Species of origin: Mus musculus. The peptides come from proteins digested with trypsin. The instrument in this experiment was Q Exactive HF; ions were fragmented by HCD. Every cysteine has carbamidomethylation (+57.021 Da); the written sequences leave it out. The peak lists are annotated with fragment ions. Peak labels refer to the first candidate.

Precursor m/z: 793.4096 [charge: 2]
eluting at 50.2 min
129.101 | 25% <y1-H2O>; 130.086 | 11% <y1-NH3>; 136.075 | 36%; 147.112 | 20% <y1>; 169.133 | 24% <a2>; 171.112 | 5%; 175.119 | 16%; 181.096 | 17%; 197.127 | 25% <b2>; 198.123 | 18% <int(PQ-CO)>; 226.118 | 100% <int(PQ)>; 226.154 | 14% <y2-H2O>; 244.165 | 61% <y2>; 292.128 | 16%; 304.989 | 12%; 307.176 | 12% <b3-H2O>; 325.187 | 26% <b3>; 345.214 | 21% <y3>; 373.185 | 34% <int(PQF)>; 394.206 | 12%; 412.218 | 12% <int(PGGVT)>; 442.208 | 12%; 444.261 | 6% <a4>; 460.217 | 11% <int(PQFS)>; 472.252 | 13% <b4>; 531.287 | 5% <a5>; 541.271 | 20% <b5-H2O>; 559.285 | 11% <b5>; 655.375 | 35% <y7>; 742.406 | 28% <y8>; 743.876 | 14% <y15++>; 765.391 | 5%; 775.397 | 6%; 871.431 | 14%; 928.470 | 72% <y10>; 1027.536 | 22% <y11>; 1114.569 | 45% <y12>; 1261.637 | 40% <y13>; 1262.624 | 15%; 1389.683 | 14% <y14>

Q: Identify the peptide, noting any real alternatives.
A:
1) VPQFSVGESPGGVTPK - near certain